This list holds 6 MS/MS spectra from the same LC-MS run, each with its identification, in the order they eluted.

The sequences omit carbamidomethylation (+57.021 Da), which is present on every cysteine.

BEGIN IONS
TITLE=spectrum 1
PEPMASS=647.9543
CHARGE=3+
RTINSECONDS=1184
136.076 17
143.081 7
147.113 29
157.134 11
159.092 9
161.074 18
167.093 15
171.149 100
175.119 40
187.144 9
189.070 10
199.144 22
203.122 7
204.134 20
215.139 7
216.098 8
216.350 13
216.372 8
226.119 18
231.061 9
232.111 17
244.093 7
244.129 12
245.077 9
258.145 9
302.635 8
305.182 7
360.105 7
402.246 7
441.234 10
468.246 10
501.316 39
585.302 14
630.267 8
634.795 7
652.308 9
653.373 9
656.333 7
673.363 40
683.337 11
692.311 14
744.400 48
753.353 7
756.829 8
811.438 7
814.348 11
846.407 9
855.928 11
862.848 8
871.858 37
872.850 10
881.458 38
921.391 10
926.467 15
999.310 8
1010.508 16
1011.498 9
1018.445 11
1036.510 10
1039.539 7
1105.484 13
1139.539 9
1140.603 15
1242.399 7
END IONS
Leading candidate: VVDDEDEEEHAGDVQVR isolated at M+1 - 99%
Calculated mass: 1939.8395 Da; Bonds covered: 14 of 16; Residues the ladder does not order: G12-D13, Q15-V16
Marked peaks: 171.15: a2, 744.40: y7, 673.36: y6, 175.12: y1, 501.32: y4, 881.46: y8, 871.86: y15^2+, 199.14: b2, 1010.51: y9, 692.31: y12^2+, 814.35: y14^2+, 921.39: y16^2+, 441.23: y8^2+, 1139.54: y10, 231.06: internal DD, 245.08: internal DE, 862.85: y15-18^2+, 756.83: y13^2+, 360.11: internal DDE, 402.25: y3, 244.09: internal AGD, 634.80: y11^2+, 656.33: y6-17

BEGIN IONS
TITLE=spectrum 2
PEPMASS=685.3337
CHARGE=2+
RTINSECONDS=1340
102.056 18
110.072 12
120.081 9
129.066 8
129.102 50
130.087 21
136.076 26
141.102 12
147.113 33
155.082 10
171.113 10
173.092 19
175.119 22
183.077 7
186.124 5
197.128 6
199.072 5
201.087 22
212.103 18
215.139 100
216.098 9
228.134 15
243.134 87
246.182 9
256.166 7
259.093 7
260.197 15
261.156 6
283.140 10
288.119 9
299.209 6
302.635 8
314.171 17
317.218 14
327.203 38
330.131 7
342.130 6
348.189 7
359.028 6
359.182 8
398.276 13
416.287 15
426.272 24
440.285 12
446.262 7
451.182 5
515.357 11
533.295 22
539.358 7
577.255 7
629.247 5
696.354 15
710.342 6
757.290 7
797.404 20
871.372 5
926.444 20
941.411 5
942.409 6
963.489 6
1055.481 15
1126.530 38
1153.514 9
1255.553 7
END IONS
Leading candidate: IEAEETYSEAVK isolated at M+1 - 99%
Calculated mass: 1367.6456 Da; Bonds covered: 11 of 11; Residues the ladder does not order: none
Marked peaks: 215.14: a2, 243.13: b2, 129.10: y1-18, 1126.53: y10, 147.11: y1, 136.08: imm(Y), 201.09: internal EA, 533.30: y5, 130.09: y1-17, 797.40: y7, 926.44: y8, 173.09: internal EA-28, 102.06: imm(E), 314.17: b3, 696.35: y6, 1055.48: y9, 317.22: y3, 171.11: internal AV, 288.12: internal SEA, 246.18: y2, 446.26: y4, 330.13: internal EAE, 183.08: internal EA-18, 259.09: internal EE, 1255.55: y11, 299.21: y3-18, 451.18: internal YSEA

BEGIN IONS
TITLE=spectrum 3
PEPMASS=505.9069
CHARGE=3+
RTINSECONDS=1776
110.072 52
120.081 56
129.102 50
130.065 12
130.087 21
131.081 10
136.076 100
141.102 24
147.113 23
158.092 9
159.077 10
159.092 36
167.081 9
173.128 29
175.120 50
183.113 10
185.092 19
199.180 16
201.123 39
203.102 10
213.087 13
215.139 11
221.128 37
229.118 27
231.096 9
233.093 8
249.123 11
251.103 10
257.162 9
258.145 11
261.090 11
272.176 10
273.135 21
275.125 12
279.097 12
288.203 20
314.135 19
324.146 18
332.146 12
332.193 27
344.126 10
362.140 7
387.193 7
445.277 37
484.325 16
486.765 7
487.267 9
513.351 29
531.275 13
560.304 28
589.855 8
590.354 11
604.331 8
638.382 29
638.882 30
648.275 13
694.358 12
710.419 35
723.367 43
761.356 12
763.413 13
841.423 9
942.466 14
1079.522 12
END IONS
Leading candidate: TTEMETVYDLGQK isolated at M+1 - 99%
Calculated mass: 1513.6970 Da; Bonds covered: 7 of 12; Residues the ladder does not order: M4-V7, G11-Q12
Marked peaks: 136.08: imm(Y), 129.10: y1-18, 723.37: y6, 445.28: y4, 560.30: y5, 332.19: y3, 147.11: y1, 130.09: y1-17, 314.14: b3-18, 185.09: b2-18, 332.15: b3, 258.15: y2-17, 344.13: internal TEM-18, 203.10: b2, 257.16: y2-18, 362.14: internal TEM

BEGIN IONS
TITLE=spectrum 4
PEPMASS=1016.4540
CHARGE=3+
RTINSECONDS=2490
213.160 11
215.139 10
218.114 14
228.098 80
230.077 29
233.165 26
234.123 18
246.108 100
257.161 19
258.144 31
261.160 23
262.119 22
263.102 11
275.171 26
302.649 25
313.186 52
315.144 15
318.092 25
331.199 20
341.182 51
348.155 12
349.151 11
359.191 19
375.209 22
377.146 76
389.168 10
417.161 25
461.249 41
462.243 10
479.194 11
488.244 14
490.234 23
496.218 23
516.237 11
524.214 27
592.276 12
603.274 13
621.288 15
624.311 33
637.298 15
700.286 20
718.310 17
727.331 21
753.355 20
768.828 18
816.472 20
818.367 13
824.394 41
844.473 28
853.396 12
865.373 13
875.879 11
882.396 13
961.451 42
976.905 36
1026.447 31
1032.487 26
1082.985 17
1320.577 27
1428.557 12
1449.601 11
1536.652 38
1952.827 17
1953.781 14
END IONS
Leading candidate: SGTIFDNFIVSDDVSECQAHAEYWQK isolated at M+1 - 98%
Calculated mass: 3045.3451 Da; Bonds covered: 17 of 25; Residues the ladder does not order: S1-T3, F5-D6, N7-F8, S11-D12, S15-E16, C17-Q18, Q25-K26
Marked peaks: 246.11: b3, 228.10: b3-18, 377.15: internal FDN, 341.18: b4-18, 961.45: y7, 824.39: y6, 461.25: y3, 1536.65: y12, 976.91: y16^2+, 624.31: y4, 258.14: y2-17, 1026.45: y17^2+, 230.08: internal DN, 1320.58: y10, 524.21: internal FDNF, 233.17: internal IF-28, 275.17: y2, 1032.49: y8, 417.16: internal VSDD, 318.09: internal SDD, 261.16: internal IF, 262.12: internal NF, 753.36: y5, 331.20: a4, 257.16: y2-18, 359.19: b4, 768.83: y12^2+, 234.12: internal NF-28, 1082.99: y18^2+, 1952.83: y16, 718.31: b7-17, 621.29: b6, 315.14: internal WQ, 488.24: b5-18, 218.11: a3, 865.37: b8-17, 882.40: b8, 603.27: b6-18, 818.37: y13^2+, 213.16: internal IV, 263.10: internal FD, 875.88: y14^2+, 479.19: internal EYW, 215.14: internal TI

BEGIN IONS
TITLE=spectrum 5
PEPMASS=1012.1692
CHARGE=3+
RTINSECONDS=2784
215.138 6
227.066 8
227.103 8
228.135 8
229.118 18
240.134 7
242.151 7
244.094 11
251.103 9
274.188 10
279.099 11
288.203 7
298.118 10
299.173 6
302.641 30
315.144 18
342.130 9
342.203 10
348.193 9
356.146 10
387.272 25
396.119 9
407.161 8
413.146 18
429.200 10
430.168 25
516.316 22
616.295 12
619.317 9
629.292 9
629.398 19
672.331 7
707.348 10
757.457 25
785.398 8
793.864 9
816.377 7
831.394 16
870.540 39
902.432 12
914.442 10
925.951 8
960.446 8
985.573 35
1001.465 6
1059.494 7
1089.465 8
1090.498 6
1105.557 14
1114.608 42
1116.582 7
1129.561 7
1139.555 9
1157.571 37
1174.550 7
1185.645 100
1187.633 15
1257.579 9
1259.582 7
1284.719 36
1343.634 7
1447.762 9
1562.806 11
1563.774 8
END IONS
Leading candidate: IDIAEKDESGVWQDYVAEDIQLELVR isolated at M+1 - 90%; else IDIAEKDESGVWQ(deam)DYVAEDIQLELVR - 5%
Deamidation and a 13C precursor both add about 1 Da.
Calculated mass: 3032.4979 Da; Bonds covered: 19 of 25; Residues the ladder does not order: I1-D2, A4-D7, G10-V11, V25-R26
Marked peaks (top candidate): 1185.65: y10, 1114.61: y9, 870.54: y7, 1157.57: b11, 1284.72: y11, 985.57: y8, 757.46: y6, 387.27: y3, 516.32: y4, 629.40: y5, 315.14: internal WQ, 229.12: b2, 244.09: internal QD, 1562.81: y13, 279.10: internal DY, 342.20: b3, 274.19: y2, 429.20: internal DIAE, 914.44: b8, 251.10: internal DY-28, 1447.76: y12, 793.86: b14^2+, 1139.56: b11-18, 785.40: b7, 960.45: b17^2+, 1343.63: b12, 1259.58: b22^2+, 242.15: internal IQ, 672.33: b12^2+, 1001.47: b9

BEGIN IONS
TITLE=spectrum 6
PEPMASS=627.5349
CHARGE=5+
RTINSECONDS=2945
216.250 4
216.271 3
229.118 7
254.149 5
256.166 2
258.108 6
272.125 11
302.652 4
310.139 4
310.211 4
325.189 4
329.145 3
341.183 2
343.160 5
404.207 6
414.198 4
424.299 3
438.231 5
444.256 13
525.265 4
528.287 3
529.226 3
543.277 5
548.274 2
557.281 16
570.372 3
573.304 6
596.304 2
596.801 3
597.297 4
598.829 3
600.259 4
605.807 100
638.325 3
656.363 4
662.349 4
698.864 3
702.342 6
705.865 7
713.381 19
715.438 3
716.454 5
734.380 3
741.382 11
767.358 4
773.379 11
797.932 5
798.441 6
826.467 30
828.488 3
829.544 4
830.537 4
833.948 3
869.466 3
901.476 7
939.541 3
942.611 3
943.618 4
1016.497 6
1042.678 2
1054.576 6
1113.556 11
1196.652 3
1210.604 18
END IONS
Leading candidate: KLGDELGLLDAAAEAAIASLPPDKAEEPTAR isolated at M+1 - 99%
Calculated mass: 3131.6350 Da; Bonds covered: 21 of 30; Residues the ladder does not order: K1-E5, A13-E14, P28-R31
Marked peaks: 605.81: y11^2+, 826.47: b8, 713.38: b7, 1210.60: y11, 557.28: y10^2+, 444.26: y4, 741.38: y14^2+, 272.13: internal AAE, 1113.56: y10, 773.38: y7, 229.12: internal LD, 901.48: y8, 705.87: y13^2+, 258.11: internal DAA, 702.34: y6, 573.30: y5, 1054.58: b10, 404.21: y11^3+, 798.44: y15^2+ isotope, 1016.50: y9, 343.16: y6-17^2+, 543.28: b5, 797.93: y15^2+, 656.36: b6, 662.35: y12^2+, 310.14: internal PPD, 525.27: b5-18, 597.30: y11-17^2+, 329.15: internal DAAA, 598.83: b12^2+, 939.54: b9, 1196.65: b12, 698.86: b14^2+, 734.38: b15^2+, 596.80: y11-18^2+, 341.18: internal PDK, 548.27: y10-18^2+, 256.17: internal AAI

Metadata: The sample derives from Echinococcus multilocularis. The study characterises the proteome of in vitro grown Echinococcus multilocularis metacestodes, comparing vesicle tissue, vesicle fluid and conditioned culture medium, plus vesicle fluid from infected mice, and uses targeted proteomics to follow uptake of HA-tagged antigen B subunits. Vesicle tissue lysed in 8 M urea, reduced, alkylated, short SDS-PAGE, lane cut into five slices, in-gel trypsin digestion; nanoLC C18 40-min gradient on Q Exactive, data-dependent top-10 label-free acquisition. Conditions of this sample: material: metacestode vesicle tissue; method: nanoLC C18, Q Exactive, data-dependent label-free. The protease here was trypsin. Spectra were acquired by HCD fragmentation.